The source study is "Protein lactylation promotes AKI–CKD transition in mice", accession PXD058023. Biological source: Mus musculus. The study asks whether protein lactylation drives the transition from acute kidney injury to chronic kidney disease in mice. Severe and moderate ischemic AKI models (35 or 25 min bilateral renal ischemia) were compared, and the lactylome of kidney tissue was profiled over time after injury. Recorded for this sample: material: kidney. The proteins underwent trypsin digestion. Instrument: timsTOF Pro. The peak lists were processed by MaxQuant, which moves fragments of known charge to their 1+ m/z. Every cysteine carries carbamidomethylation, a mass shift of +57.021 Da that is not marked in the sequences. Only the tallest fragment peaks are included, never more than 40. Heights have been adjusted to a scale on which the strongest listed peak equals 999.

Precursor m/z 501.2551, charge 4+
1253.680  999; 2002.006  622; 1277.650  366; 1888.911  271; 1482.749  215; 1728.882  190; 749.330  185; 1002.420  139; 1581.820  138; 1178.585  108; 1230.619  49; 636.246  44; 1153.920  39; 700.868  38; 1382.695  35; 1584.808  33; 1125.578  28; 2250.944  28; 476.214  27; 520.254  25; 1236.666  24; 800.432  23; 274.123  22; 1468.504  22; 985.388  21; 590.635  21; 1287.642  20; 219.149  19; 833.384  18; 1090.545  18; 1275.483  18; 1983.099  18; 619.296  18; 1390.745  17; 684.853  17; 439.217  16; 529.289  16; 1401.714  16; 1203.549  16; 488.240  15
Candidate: ICFVNDPRPQHK(+86.04)YNK
Reliability: moderate
Could also be: ICFVNDPRPQHKYNK(+86.04), very low
Same sequence; the site is what is uncertain.
Species: Mus musculus
Fragment ions, assuming the first:
1253.680	y9
2002.006	p
1888.911	y14
1482.749	y11
1728.882	y13
749.330	b6
1581.820	y12
476.214	internal FVND
520.254	b4
1236.666	y9-NH3
274.123	b2
619.296	b14(3+)
684.853	y10(2+)